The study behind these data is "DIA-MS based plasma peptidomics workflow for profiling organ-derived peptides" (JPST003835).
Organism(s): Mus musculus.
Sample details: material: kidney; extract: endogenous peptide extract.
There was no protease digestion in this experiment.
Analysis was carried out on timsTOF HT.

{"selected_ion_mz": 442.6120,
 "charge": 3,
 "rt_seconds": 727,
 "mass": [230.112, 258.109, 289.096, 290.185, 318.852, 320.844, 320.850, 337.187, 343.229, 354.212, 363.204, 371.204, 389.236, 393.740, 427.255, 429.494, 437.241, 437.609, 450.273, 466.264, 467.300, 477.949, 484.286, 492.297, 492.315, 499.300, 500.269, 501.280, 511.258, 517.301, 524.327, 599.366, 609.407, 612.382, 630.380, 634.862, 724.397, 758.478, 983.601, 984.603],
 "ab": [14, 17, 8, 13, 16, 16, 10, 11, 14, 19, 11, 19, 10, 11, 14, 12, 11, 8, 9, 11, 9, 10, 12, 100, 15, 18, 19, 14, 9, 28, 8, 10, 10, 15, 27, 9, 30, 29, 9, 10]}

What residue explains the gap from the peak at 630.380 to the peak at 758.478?
Gap of 128.098 observed, consistent with residue mass 128.095 for lysine (K).

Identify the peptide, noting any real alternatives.
  KTLPQKIQELK (prob. 99%)

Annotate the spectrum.
int. QE-CO at 230.112; int. QE at 258.109; b3 at 343.229; int. PQK at 354.212; y3 at 389.236; int. LPQK at 467.300; y8²⁺ at 492.297; y4-NH3 at 500.269; y4 at 517.301; y10²⁺ at 599.366; y5-H2O at 612.382; y5 at 630.380; int. PQKIQE at 724.397; y6 at 758.478; y8 at 983.601; y8 iso1 at 984.603